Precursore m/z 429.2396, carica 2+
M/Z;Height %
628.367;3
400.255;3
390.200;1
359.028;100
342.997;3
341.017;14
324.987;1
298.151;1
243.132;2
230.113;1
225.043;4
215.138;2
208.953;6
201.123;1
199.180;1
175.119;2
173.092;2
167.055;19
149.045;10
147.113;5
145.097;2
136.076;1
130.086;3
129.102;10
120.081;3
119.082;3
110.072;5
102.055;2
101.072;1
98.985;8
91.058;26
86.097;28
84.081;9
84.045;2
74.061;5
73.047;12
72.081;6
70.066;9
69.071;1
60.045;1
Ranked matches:
1) TQDLPGVK (prob. 0.90)
Chemical formula: C37H64N10O13
Explained intensity: 27%
Fragment ions: 86.097: immonium L/I, 129.102: y1-18, 84.081: immonium K-17, 70.066: immonium P, 72.081: immonium V, 74.061: a1, 147.113: y1, 400.255: y4, 628.367: y6, 130.086: y1-17, 84.045: immonium Q-17, 230.113: b2, 101.072: immonium Q

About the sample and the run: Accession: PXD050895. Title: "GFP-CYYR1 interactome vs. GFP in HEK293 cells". Species: Homo sapiens. Conditions of this sample: strain: HEK293; material: cell lysate; extract: GFP-Trap affinity pull-down. Proteins were cut into peptides with trypsin. Spectra were recorded on Q Exactive HF-X using HCD fragmentation.